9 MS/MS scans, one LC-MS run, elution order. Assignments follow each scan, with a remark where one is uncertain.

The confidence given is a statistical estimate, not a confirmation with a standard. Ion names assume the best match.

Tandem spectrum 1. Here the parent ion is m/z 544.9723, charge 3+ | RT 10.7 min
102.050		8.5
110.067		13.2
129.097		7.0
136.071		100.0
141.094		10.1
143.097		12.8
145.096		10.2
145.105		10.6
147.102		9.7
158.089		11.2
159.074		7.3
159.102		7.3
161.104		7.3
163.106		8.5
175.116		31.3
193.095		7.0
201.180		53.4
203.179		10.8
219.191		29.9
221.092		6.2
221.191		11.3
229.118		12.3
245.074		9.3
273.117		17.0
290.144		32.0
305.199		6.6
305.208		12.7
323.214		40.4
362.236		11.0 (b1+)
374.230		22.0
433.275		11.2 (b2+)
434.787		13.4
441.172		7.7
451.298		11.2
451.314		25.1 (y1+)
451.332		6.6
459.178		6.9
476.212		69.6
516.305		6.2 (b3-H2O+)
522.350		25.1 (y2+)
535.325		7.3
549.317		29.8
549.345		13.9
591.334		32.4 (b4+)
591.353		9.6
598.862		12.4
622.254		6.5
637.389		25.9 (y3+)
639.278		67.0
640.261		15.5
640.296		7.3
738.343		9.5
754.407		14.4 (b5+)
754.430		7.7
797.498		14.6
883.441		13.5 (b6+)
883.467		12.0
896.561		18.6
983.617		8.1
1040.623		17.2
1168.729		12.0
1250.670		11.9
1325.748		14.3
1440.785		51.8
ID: (itraq8)-GATGYELDAK(itraq8) [90%]
PTMs: an iTRAQ 8-plex tag on the N-terminus and an iTRAQ 8-plex tag on K10 | Molecular formula: C58[13C]14H117N17[15N]2O23 | Mass error: -1.8 ppm | Intensity explained: 14% | Neutral mass: 1631.895 Da

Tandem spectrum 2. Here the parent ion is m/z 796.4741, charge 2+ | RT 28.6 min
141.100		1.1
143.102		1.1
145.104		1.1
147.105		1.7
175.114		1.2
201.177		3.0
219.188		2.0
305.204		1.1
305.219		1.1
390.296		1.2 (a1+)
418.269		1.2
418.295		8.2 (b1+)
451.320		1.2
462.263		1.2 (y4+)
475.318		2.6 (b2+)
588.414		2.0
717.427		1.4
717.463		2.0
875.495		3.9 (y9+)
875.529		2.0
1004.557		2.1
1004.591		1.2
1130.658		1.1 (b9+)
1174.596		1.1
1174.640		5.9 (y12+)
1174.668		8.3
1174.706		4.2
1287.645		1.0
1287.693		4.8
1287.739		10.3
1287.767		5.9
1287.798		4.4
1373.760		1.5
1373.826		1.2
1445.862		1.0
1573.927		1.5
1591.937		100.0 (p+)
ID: (itraq8)-LGLEGASVVISSR [90%]
PTMs: an iTRAQ 8-plex tag on the N-terminus | Molecular formula: C62[13C]7H122N19[15N]O22 | Mass error: +5.6 ppm | Intensity explained: 63% | Neutral mass: 1590.934 Da

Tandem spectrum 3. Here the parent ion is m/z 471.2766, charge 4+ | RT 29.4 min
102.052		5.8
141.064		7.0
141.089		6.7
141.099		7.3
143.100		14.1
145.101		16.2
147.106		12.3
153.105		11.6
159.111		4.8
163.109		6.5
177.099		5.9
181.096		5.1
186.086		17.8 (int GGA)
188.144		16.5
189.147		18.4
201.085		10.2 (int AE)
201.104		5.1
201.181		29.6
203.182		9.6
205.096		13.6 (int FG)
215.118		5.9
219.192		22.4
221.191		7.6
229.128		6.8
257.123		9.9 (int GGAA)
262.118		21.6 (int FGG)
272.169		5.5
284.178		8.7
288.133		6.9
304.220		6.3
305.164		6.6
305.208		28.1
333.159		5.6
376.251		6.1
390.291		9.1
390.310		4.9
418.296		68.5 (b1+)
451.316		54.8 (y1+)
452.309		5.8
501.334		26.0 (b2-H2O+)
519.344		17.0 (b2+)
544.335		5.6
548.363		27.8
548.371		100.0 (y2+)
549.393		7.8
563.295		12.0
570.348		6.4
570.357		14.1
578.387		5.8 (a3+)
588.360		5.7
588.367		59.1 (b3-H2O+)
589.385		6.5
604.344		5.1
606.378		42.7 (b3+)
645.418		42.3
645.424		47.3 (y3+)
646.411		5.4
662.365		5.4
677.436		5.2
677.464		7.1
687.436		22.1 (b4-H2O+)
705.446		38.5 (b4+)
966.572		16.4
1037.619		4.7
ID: (itraq8)-LTSVFGGAAEPPK(itraq8) [99%]
PTMs: an iTRAQ 8-plex tag on the N-terminus and an iTRAQ 8-plex tag on K13 | Molecular formula: C72[13C]14H140N20[15N]2O24 | Mass error: -2.6 ppm | Intensity explained: 53% | Neutral mass: 1881.077 Da

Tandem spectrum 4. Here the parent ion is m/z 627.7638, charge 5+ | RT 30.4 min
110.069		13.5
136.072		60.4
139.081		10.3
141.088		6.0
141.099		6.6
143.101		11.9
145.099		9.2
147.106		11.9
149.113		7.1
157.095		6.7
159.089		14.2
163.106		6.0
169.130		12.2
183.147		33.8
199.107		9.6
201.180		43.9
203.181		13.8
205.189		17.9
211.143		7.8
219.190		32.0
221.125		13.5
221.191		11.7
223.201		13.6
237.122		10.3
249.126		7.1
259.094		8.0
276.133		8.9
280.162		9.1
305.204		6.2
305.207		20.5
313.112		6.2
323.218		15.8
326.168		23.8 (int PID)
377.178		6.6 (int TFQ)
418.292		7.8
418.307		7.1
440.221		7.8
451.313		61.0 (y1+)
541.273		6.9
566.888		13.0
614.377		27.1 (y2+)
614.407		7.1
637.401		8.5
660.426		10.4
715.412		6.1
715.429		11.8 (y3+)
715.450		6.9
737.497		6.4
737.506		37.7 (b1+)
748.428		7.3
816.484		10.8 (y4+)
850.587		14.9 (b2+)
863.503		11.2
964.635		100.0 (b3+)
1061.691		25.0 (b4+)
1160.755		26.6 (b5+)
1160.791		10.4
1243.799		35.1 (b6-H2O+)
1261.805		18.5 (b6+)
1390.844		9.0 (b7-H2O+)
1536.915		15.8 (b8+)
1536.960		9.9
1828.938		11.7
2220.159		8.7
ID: (itraq8)-K(itraq8)INPVTFQLEPIDNTTTYK(itraq8) [99%]
PTMs: an iTRAQ 8-plex tag on the N-terminus, an iTRAQ 8-plex tag on K1 and an iTRAQ 8-plex tag on K19 | Molecular formula: C122[13C]21H232N33[15N]3O41 | Mass error: +1.1 ppm | Intensity explained: 41% | Neutral mass: 3133.783 Da

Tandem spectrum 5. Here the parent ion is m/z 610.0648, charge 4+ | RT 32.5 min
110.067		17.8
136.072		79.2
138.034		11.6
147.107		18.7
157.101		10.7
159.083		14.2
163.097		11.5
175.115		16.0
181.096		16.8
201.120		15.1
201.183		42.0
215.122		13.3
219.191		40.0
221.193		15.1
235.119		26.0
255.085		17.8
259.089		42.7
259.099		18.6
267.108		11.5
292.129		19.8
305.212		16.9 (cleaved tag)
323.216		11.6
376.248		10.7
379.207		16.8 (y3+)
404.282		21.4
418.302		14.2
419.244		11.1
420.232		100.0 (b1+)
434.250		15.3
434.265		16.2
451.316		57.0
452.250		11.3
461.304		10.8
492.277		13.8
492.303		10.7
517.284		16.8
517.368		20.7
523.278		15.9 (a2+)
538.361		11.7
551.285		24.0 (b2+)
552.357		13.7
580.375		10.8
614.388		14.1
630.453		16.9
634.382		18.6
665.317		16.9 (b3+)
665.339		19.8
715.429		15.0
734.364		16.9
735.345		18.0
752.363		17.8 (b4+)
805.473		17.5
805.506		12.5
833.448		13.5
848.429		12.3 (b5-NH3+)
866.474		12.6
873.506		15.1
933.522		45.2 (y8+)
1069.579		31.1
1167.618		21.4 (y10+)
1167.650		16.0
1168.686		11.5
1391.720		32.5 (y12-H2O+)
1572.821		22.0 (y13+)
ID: (itraq8)-DMNSLYQNPHEAQLLFGR [90%]
PTMs: an iTRAQ 8-plex tag on the N-terminus | Molecular formula: C100[13C]7H165N30[15N]O32S | Mass error: +5.7 ppm | Intensity explained: 26% | Neutral mass: 2436.230 Da

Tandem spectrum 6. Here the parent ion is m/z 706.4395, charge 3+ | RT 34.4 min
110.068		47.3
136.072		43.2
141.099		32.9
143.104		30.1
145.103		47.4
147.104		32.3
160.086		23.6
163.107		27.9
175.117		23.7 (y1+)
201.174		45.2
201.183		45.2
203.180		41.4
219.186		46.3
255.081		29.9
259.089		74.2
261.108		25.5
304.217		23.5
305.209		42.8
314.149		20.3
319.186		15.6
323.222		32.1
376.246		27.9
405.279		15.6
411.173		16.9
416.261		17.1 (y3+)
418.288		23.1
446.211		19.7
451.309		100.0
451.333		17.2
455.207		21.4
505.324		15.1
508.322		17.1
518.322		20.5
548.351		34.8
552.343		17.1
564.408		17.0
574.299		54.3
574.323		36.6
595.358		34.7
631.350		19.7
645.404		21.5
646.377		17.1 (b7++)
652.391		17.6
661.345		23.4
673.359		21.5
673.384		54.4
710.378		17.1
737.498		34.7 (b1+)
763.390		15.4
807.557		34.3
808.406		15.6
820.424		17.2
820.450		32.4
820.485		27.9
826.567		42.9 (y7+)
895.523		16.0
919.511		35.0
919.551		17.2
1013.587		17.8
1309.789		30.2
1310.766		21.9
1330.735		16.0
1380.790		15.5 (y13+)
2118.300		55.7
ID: (itraq8)-K(itraq8)APEAADIALLLQR [50%]; else (itraq8)-IK(itraq8)ASSGQAISGGK(itraq8) via the M+1 peak [10%]
Neutral mass: 2116.297 Da

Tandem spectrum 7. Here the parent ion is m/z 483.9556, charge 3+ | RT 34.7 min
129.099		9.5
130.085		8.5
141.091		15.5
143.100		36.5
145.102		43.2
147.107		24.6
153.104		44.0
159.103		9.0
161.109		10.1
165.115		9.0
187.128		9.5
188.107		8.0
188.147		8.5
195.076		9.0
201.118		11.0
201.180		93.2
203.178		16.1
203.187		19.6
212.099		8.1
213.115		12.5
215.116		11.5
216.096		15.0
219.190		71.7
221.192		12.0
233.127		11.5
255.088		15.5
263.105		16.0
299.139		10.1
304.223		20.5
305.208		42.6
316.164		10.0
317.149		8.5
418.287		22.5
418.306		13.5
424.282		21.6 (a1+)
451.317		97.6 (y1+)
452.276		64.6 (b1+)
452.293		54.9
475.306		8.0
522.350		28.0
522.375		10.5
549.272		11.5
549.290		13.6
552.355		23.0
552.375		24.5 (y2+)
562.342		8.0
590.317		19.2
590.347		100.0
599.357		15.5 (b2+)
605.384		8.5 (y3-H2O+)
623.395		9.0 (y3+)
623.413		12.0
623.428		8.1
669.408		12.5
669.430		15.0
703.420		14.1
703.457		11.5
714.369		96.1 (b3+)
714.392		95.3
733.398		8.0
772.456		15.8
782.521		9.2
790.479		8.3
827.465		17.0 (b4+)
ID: (itraq8)-FFDLATK(itraq8) [99%]
PTMs: an iTRAQ 8-plex tag on the N-terminus and an iTRAQ 8-plex tag on K7 | Molecular formula: C55[13C]14H108N14[15N]2O17 | Mass error: -2.7 ppm | Intensity explained: 23% | Neutral mass: 1448.845 Da

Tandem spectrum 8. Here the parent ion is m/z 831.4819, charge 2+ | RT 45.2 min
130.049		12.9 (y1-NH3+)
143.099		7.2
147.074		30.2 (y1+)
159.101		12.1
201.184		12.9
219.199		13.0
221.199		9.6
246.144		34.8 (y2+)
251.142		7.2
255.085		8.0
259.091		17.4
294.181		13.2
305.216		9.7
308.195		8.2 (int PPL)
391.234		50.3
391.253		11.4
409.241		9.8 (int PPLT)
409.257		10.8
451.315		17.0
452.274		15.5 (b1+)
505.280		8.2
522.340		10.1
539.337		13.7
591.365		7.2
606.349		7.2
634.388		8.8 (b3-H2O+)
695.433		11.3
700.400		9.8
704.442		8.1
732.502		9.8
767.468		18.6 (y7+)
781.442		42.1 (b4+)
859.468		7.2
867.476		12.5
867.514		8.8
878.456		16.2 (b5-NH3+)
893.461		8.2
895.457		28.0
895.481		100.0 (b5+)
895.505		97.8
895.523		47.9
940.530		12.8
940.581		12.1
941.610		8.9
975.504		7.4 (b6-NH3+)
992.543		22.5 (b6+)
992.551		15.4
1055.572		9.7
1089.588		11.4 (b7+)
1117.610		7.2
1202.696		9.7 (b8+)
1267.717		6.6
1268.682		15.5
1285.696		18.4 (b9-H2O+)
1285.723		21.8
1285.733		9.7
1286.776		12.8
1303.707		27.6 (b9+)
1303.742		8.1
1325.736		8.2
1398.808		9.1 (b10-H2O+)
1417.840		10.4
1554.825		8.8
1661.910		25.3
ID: (itraq8)-FSLENPPLTIVQ [99%]
PTMs: an iTRAQ 8-plex tag on the N-terminus | Molecular formula: C70[13C]7H124N17[15N]O22 | Mass error: +9.0 ppm | Intensity explained: 37% | Neutral mass: 1660.949 Da

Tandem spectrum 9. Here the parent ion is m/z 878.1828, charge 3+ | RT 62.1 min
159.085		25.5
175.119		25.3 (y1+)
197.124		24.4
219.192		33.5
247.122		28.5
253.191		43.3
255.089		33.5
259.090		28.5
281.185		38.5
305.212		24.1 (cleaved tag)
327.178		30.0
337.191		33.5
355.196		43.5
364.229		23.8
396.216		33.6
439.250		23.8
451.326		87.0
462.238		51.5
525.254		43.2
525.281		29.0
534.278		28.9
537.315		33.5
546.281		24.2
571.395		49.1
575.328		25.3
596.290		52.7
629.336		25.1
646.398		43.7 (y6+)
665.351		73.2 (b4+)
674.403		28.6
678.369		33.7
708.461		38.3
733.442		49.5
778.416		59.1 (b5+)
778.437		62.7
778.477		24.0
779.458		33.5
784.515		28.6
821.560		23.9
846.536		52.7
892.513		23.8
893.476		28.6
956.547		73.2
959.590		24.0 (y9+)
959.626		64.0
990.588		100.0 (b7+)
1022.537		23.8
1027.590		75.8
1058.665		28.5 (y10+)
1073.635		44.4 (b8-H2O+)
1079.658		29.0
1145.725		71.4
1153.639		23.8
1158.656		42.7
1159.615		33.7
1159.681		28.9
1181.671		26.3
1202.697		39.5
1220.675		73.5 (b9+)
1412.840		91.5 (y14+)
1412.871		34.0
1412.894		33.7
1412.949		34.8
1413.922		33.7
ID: (itraq8)-SASDIVLTEPGLSVIISAVLTSR [90%]
PTMs: an iTRAQ 8-plex tag on the N-terminus | Molecular formula: C109[13C]7H202N29[15N]O38 | Mass error: +10.0 ppm | Intensity explained: 23% | Neutral mass: 2631.527 Da

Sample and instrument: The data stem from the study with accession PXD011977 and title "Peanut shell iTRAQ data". Origin (species): Arachis hypogaea. Conditions of this sample: run type: fraction series; material: shell; extract: high-pH reversed-phase peptide fraction; itraq channels: mixed treatment conditions. enzyme=trypsin. Measured on TripleTOF 5600.